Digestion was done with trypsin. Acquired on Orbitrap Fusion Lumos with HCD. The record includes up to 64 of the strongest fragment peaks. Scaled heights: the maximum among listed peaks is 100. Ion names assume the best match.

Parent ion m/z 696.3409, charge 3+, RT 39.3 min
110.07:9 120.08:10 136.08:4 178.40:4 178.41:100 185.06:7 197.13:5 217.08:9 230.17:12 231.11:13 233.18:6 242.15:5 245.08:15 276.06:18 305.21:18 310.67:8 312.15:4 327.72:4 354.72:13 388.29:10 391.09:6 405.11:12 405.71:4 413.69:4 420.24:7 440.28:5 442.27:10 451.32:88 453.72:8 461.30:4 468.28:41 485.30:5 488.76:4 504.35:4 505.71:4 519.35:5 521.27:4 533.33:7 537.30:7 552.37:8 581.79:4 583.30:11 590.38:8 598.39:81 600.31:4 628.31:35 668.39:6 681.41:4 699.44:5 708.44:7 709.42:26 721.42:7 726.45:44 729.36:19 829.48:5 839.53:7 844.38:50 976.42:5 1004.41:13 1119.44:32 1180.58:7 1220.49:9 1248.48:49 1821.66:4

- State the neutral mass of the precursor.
  The expression (m/z − 1.00728) × 3 evaluates to 2086.001 Da.

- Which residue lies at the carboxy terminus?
  Lysine, written K.

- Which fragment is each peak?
  y1 +K(tmtpro) 451.32
y2 +F 598.39
y3 +Q 726.45
y4 +I 839.53
b1 +(tmtpro)-Y 468.28
b2 +C(cam) 628.31
b3 +T 729.36
b4 +D 844.38
b5 +C(cam) 1004.41
b6 +D 1119.44
b7 +E 1248.48
y3-H2O 708.44
y3-NH3 709.42
a1 440.28
a2 600.31
a5 976.42
a7 1220.49
internal TD 217.08
internal IQ 242.15
internal DE 245.08
internal DC(cam) 276.06
internal DC(cam)D 391.09
internal C(cam)DE 405.11
imm. F 120.08
imm. Y 136.08
cleaved tag 305.21

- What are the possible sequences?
  1. (tmtpro)-YC(cam)TDC(cam)DEIQFK(tmtpro) - 99%

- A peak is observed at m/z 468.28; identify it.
  That's b1 at m/z 468.28, in other words the first residue (Y), charge 1+.

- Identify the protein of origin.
  E3 SUMO-protein ligase PIAS1 (PIAS1, O75925), residues 398 to 408.

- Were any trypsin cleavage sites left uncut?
  None.